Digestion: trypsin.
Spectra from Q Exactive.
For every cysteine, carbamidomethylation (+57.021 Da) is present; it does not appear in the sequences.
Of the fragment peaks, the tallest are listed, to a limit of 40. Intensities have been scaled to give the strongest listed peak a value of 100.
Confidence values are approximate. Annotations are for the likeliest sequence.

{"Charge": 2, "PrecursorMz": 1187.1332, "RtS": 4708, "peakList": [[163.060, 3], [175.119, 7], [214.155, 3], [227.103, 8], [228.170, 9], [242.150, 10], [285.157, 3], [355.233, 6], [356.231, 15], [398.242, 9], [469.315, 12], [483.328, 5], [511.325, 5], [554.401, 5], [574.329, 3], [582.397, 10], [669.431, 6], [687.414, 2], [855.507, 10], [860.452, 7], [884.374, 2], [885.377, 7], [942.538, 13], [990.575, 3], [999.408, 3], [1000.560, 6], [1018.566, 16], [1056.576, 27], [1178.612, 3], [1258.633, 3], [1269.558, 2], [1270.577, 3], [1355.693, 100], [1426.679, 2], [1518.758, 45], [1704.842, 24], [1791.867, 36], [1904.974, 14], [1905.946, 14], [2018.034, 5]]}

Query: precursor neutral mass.
2372.252 Da. Working: subtract the proton mass 1.00728 from the m/z, then multiply by 2.

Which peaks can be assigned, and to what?
1355.693 = y13; 1518.758 = y14; 1791.867 = y16; 1056.576 = y10; 1704.842 = y15; 1018.566 = b8; 356.231 = b3; 1904.974 = y17; 942.538 = y9; 469.315 = b4; 855.507 = b7; 582.397 = b5; 242.150 = internal-QI; 228.170 = b2; 175.119 = y1; 669.431 = b6; 355.233 = internal-QIL; 1000.560 = b8-18; 554.401 = a5; 483.328 = internal-KQIL; 2018.034 = y18; 1258.633 = y12; 1178.612 = precursor-17^2; 574.329 = y5; 990.575 = a8; 214.155 = internal-QI-28; 687.414 = y6

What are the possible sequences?
VKQILSWYPSDNPGTLTNLAR
Assignment confidence: near certain, 99%

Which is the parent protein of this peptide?
fructose-bisphosphate aldolase (MXAN_3743, Q1D5Z8), residues 24 to 44.

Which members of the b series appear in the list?
b2, b3, b4, b5, b6, b7 and b8.